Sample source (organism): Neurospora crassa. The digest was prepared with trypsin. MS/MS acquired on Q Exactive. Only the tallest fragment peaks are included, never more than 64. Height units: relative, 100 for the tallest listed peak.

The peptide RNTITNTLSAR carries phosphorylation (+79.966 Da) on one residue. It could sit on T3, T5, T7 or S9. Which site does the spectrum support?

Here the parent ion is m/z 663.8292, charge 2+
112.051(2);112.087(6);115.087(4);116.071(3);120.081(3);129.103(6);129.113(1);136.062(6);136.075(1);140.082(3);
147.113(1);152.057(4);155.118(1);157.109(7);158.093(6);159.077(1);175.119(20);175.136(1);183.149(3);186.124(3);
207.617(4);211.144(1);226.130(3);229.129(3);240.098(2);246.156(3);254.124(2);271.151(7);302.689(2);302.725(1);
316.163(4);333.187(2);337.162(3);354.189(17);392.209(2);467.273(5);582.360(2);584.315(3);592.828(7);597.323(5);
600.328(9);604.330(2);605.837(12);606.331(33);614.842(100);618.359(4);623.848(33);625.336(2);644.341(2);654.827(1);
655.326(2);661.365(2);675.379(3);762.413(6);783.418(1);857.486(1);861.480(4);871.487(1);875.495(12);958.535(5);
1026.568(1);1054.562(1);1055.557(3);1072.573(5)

RNT(ph)ITNTLSAR, with T3 as the site. T3 accounts for y7+ at 762.413 and y8+ at 875.495, which T5 cannot do. It is T3, and not T7, that fits y6+ at 661.365, y7+ at 762.413 and y8+ at 875.495. y6+ at 661.365, y7+ at 762.413 and y8+ at 875.495 can be matched with the modification on T3, but not with it on S9.

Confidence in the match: 99%
Ion assignments:
112.087 → imm(R-NH3)
129.113 → a1+
157.109 → y1-H2O+
158.093 → y1-NH3+
159.077 → int SA
175.119 → y1+
229.129 → y2-NH3+
246.156 → y2+
254.124 → b2-NH3+
271.151 → b2+
316.163 → y3-NH3+
333.187 → y3+
354.189 → b3-H3PO4+
392.209 → b7-H3PO4++
467.273 → b4-H3PO4+
614.842 → parent-H3PO4++
644.341 → y6-NH3+
654.827 → parent-H2O++
661.365 → y6+
762.413 → y7+
783.418 → b7-H3PO4+
857.486 → y8-H2O+
875.495 → y8+
958.535 → y9-H3PO4+
1054.562 → b10-H3PO4+
1072.573 → y10-H3PO4+